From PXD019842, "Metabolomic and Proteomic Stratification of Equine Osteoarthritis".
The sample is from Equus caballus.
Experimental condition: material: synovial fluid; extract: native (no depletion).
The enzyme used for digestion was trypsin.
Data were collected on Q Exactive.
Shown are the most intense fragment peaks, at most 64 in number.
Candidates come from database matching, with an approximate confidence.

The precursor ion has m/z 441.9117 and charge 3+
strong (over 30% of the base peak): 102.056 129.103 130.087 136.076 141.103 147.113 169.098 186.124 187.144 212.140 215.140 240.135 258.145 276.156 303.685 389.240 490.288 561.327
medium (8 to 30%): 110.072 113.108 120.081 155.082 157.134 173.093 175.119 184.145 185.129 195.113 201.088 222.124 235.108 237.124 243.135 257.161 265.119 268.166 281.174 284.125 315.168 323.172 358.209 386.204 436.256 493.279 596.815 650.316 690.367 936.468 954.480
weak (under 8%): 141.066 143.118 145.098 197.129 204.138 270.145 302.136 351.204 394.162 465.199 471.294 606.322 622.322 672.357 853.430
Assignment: [Carbamidomethyl]-IAKTYEATLEK [moderate]; or IAK[Carbamidomethyl]TYEATLEK [very low]
Localization is not certain.
Species: Equus caballus
Peaks accounted for (best match): 102.056 -> imm. E, 129.103 -> y1-H2O, 130.087 -> y1-NH3, 136.076 -> imm. Y, 143.118 -> a1, 147.113 -> y1, 258.145 -> y2-H2O, 276.156 -> y2, 284.125 -> internal EAT-H2O, 302.136 -> internal EAT, 389.240 -> y3, 394.162 -> internal TYE, 465.199 -> internal TYEA, 471.294 -> b4, 490.288 -> y4, 561.327 -> y5, 672.357 -> y6-H2O, 690.367 -> y6, 853.430 -> y7, 936.468 -> y8-H2O, 954.480 -> y8